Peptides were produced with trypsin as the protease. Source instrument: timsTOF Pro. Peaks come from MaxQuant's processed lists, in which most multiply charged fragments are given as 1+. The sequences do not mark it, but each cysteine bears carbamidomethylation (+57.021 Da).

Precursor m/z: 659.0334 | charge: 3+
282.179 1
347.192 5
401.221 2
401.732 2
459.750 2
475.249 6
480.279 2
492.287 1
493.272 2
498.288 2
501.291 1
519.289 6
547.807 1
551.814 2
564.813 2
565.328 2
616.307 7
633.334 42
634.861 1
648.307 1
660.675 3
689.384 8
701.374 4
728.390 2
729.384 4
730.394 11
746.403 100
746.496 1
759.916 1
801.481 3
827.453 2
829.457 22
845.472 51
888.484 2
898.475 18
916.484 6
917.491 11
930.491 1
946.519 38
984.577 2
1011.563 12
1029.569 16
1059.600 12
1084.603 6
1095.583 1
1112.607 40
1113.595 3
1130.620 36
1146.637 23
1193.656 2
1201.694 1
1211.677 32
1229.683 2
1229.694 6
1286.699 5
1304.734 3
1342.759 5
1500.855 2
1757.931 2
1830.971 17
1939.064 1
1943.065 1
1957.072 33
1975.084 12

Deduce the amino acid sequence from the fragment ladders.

Precursor m/z 659.0334 at 3+ works out to 1974.078 Da neutral mass.

y ladder, read from the C-terminal end, beginning with water plus a proton (19.018):
y ion 347.192: +328.174 = a gap (residues unknown)
y ion 475.249: +128.057 = Q
y ion 689.384: +214.135 = a gap that may be L/I + T (this step gives no order)
y ion 746.403: +57.019 = G
y ion 845.472: +99.069 = V
y ion 946.519: +101.047 = T
y ion 1059.600: +113.081 = L/I
y ion 1146.637: +87.037 = S
y ion 1342.759: +196.122 = a gap that may be P + V (this step gives no order)
Gap between the last y ion and the whole peptide (MH+): 632.33 = a gap (residues unknown)

b series, N-terminal end first, starting from the mass of a proton (1.007):
b ion 519.289: +518.282 = a gap (residues unknown)
b ion 633.334: +114.045 = N
b ion 730.394: +97.060 = P
b ion 829.457: +99.063 = V
b ion 916.484: +87.027 = S
b ion 1029.569: +113.085 = L/I
b ion 1130.620: +101.051 = T
b ion 1229.694: +99.074 = V
b ion 1286.699: +57.005 = G
b ion 1757.931: +471.232 = a gap (residues unknown)
From the last b ion to the whole peptide (MH+, less water): 199.14 = a gap that may be A + K (this step gives no order)

Between the cleavages of b 1757.931 and y 347.192, by the precursor mass: 129.03 = E

These singly charged ions give only part of the sequence: (518.282 Da)NPVSLTVG(214.135 Da)QE(199.14 Da). Mass does not tell L from I, so L stands for either.

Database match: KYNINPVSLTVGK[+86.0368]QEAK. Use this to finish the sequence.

518.282 = KYNI (calculated 518.285)
214.135 = K[+86.0368] (calculated 214.132)
199.14 = AK (calculated 199.132)
The peptide's calculated mass is 1974.079 Da.

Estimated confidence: 90%
Peak labels:
347.192: y3
475.249: y4
689.384: y5
746.403: y6
845.472: y7
946.519: y8
1059.600: y9
1146.637: y10
1342.759: y12
519.289: b4
633.334: b5
730.394: b6
829.457: b7
916.484: b8
1029.569: b9
1130.620: b10
1229.694: b11
1286.699: b12
1500.855: b13
1757.931: b15
728.390: y6-H2O
729.384: y6-NH3
827.453: y7-H2O
564.813: y10-H2O++
616.307: b5-NH3
898.475: b8-H2O
1011.563: b9-H2O
1112.607: b10-H2O
1113.595: b10-NH3
1211.677: b11-H2O
634.861: b12-H2O++
1201.694: a11
1975.084: prec
498.288: int. PVSLT